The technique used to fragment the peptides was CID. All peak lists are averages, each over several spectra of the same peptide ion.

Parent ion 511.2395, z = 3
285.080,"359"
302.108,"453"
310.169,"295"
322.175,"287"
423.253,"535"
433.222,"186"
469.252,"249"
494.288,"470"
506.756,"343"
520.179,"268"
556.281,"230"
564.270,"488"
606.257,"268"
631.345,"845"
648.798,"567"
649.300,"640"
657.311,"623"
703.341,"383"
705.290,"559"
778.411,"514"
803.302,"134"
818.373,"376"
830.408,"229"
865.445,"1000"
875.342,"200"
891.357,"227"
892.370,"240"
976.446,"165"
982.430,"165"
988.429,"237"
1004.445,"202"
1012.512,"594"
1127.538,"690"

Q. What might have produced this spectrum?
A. SMWDFSFHALYK
ID confidence: high

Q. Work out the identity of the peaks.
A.
302.108 → int. WD
310.169 → y2+
423.253 → y3+
433.222 → y7++
469.252 → int. FHAL
494.288 → y4+
506.756 → y8++
520.179 → b4+
564.270 → y9++
631.345 → y5+
648.798 → y10-NH3++
649.300 → y10-NH3++ isotope
657.311 → y10++
778.411 → y6+
865.445 → y7+
1012.512 → y8+
1127.538 → y9+

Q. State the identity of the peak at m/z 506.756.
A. Peak m/z 506.756 -> y8++: the last 8 residues (FSFHALYK), charge 2+.

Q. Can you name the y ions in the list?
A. y2, y3, y4, y5, y6, y7, y8, y9 and y10.

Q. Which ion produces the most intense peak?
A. The peak at m/z 865.445 is the ion y7+, which here means the last 7 residues (SFHALYK), charge 1+.